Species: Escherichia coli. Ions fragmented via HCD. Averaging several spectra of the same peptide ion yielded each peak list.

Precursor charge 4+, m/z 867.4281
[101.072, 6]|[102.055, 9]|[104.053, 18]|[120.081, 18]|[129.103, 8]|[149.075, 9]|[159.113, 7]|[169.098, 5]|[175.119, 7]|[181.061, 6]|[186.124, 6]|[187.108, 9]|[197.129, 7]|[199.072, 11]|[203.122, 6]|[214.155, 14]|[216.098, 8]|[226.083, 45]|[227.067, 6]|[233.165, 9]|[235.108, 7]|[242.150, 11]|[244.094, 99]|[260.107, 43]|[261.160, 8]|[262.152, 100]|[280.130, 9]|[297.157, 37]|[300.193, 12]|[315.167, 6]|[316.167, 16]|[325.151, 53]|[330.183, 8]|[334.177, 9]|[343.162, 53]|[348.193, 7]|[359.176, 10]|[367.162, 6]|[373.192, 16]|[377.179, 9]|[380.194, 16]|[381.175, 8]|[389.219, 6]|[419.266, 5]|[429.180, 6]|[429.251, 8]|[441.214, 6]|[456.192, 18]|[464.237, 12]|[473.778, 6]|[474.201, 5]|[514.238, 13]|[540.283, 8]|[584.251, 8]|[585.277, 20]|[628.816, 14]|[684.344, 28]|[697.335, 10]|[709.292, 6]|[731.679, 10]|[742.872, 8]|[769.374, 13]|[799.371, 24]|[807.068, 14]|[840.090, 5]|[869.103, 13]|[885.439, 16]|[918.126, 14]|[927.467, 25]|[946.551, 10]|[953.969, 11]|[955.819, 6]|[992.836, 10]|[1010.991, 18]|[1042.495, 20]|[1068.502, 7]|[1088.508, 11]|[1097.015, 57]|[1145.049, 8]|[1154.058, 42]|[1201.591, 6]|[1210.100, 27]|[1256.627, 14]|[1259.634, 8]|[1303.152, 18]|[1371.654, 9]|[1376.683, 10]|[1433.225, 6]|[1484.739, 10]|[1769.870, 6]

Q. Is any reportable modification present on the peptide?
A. Modifications to report: none.

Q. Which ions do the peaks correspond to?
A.
175.119: y1
262.152: y2
377.179: y3
514.238: y4
585.277: y5
684.344: y6
799.371: y7
927.467: y8
464.237: y8(2+)
1042.495: y9
1256.627: y11
628.816: y11(2+)
1371.654: y12
1484.739: y13
742.872: y13(2+)
1769.870: y16
885.439: y16(2+)
953.969: y17(2+)
1010.991: y18(2+)
1068.502: y19(2+)
1097.015: y20(2+)
731.679: y20(3+)
769.374: y21(3+)
1210.100: y22(2+)
807.068: y22(3+)
1259.634: y23(2+)
840.090: y23(3+)
1303.152: y24(2+)
869.103: y24(3+)
1376.683: y25(2+)
918.126: y25(3+)
1433.225: y26(2+)
955.819: y26(3+)
244.094: b2
343.162: b3
474.201: b4
1088.508: y20-NH3(2+)
1145.049: y21-NH3(2+)
1201.591: y22-NH3(2+)
226.083: b2-H2O
227.067: b2-NH3
325.151: b3-H2O
456.192: b4-H2O
584.251: b5-H2O
697.335: b6-H2O
102.055: a1
216.098: a2
315.167: a3
159.113: int SV-CO
169.098: int SV-H2O
187.108: int SV
214.155: int QL-CO
233.165: int LF-CO
235.108: int FS
242.150: int QL
260.107: int MQ
261.160: int LF
300.193: int SVL
316.167: int FSV-H2O
330.183: int LFS-H2O
334.177: int FSV
348.193: int LFS
359.176: int VMQ
373.192: int MQL
389.219: int QLF
101.072: Q immonium
104.053: M immonium
120.081: F immonium

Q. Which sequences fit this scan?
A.
#1 ENVMQLFSVLLGDNHGLDIDTLDKDVAHDSR 99%